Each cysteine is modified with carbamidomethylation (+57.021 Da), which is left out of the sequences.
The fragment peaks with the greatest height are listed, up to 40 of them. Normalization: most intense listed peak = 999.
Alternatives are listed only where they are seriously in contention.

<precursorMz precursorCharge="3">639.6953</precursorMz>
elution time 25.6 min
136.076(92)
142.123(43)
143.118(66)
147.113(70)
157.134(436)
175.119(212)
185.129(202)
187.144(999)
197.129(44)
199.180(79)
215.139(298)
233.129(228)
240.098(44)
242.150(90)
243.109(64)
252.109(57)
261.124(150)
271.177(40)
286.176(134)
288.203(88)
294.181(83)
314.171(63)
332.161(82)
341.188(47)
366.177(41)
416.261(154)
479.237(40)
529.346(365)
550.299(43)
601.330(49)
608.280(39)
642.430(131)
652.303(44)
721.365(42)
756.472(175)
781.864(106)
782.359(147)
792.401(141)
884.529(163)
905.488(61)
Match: ALEVHNQLQQNILQIR
Reliability: 99%
Modified residues: none
Formula: C83H141N27O25
Theoretical neutral mass: 1916.0592 Da
Mass error: +2.5 ppm
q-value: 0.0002
Protein: Flagellar hook protein FlgE (flgE, A0AAW4BFP8)
Taxon: Vibrio anguillarum
Precursor neutral mass: 1916.064 Da
Stretches of unproven order: A1-L2, V4-H5, N6-Q7
Assignments:
| m/z | ion |
|---|---|
| 157.13 | a2 |
| 529.35 | y4 |
| 175.12 | y1 |
| 185.13 | b2 |
| 756.47 | y6 |
| 884.53 | y7 |
| 416.26 | y3 |
| 792.40 | b7 |
| 286.18 | a3 |
| 642.43 | y5 |
| 242.15 | int(QL) |
| 288.20 | y2 |
| 243.11 | int(NQ) |
| 314.17 | b3 |
| 905.49 | b8 |
| 252.11 | int(HN) |
| 550.30 | b5 |
| 366.18 | int(EVH) |
| 479.24 | int(VHNQ) |
| 271.18 | y2-NH3 |

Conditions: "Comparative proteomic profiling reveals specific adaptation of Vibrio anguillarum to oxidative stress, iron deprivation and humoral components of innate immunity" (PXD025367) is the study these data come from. Taxon: Vibrio anguillarum. Cultures in LB with 2% salt (LBs20) at 25°C harvested at several OD600 values or grown in M9va with salmon serum; pellet and secretome separated, bead homogenization, TCA precipitation, trypsin digestion, nanoLC-MS/MS on Ultimate 3000 with Q Exactive. For digestion, trypsin was used. Instrument used: Q Exactive. Fragmentation used: HCD.